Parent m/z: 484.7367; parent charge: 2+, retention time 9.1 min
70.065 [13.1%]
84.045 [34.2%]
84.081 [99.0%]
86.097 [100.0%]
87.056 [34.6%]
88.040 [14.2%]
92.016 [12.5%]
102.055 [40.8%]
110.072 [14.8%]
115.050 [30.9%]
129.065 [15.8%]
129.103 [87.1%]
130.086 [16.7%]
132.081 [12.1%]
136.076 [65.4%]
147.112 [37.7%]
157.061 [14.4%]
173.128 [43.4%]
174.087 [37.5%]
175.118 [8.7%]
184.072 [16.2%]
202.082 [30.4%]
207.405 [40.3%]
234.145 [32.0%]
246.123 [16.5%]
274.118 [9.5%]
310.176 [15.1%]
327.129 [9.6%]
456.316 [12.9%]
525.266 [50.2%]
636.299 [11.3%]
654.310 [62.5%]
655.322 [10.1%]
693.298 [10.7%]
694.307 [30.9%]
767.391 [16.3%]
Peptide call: NSIEGSAYK
Confidence: secure
Precursor error: -2.3 ppm | Intensity explained: 68% | Bond coverage: 5 of 8 | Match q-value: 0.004 | Neutral mass: 967.459 Da
Assigned peaks:
- 84.045: imm. E-H2O
- 84.081: imm. K-NH3
- 86.097: imm. L/I
- 87.056: a1
- 102.055: imm. E
- 129.103: y1-H2O
- 130.086: y1-NH3
- 136.076: imm. Y
- 147.112: y1
- 174.087: a2
- 184.072: b2-H2O
- 202.082: b2
- 310.176: y2
- 525.266: y5
- 636.299: y6-H2O
- 654.310: y6
- 767.391: y7

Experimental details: The protein sample was treated with trypsin for digestion. MS2 spectra: HCD, acquired on Q Exactive HF.